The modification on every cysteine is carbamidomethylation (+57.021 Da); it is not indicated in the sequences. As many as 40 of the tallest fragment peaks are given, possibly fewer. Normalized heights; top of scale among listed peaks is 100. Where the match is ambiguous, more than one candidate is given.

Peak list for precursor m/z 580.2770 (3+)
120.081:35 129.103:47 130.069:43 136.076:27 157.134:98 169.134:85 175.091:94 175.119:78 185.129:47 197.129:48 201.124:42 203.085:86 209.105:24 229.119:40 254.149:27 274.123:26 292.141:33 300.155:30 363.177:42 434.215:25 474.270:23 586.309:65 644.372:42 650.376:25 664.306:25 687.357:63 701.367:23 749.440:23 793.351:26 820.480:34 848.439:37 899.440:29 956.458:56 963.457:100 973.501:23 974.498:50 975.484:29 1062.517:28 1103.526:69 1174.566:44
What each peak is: 175.119 (y1 +R); 586.309 (y4 +PWQ); 687.357 (y5 +T); 899.440 (y7 +PD); 956.458 (y8 +G); 1103.526 (y9 +F); 1174.566 (y10 +A); 203.085 (b2 +MA); 274.123 (b3 +A); 175.091 (a2); 292.141 (PGH internal); 363.177 (APGH internal); 120.081 (Imm-F)
Putative peptide: MAAPGHAFGPDTPWQR - 0.99
Mods: none
Error: +2.6 ppm
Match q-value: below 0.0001

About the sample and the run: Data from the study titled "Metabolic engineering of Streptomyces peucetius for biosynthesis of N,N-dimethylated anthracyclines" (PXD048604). Sample source (organism): Streptomyces peucetius subsp. caesius. Enzyme: trypsin. These are HCD spectra acquired on Q Exactive HF.